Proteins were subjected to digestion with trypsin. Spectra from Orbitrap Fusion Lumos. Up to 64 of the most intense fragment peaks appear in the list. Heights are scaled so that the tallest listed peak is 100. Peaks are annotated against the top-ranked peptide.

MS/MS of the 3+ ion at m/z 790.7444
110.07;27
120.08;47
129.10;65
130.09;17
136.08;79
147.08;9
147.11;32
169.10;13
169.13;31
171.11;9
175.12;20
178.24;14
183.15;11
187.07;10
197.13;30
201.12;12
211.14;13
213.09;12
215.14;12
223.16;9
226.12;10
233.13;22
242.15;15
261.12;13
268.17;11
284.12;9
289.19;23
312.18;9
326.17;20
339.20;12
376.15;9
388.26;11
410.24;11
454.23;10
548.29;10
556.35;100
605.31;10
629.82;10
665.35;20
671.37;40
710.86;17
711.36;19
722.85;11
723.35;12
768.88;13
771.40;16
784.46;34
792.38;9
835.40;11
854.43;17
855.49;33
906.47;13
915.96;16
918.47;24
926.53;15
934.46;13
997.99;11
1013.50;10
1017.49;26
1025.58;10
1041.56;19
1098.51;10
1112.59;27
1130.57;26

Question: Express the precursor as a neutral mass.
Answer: 2369.211 Da, i.e. (m/z − 1.00728) × 3.

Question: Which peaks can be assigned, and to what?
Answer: y1 +K 147.11, y3 +AA 289.19, y4 +V 388.26, y6 +PA 556.35, y7 +D 671.37, y8 +L 784.46, y9 +A 855.49, y10 +A 926.53, y11 +D 1041.56, y12 +A 1112.59, b2 +YP 261.12, b3 +D 376.15, b9 1017.49, b10 +L 1130.57, b11 2+ +Q 629.82, b13 2+ +AD 722.85, y1-H2O 129.10, y1-NH3 130.09, y2-NH3 201.12, y12-NH3 2+ 548.29, a2 233.13, internal PA 169.10, internal AV 171.11, internal GE 187.07, internal PD 213.09, internal LQ 242.15, internal PAV 268.17, internal DPA 284.12, internal PDL 326.17, internal PAVA 339.20, internal PAVAA 410.24, immonium Y 136.08, b13 2+ iso1 723.35

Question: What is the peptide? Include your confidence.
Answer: {"YPDLKVDGELQADAALDPAVAAK": "99%"}

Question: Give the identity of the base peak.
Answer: m/z 556.35 corresponds to y6, i.e. the last 6 residues (PAVAAK), charge 1+.

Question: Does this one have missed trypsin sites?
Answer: Yes; the enzyme missed 1, after K5.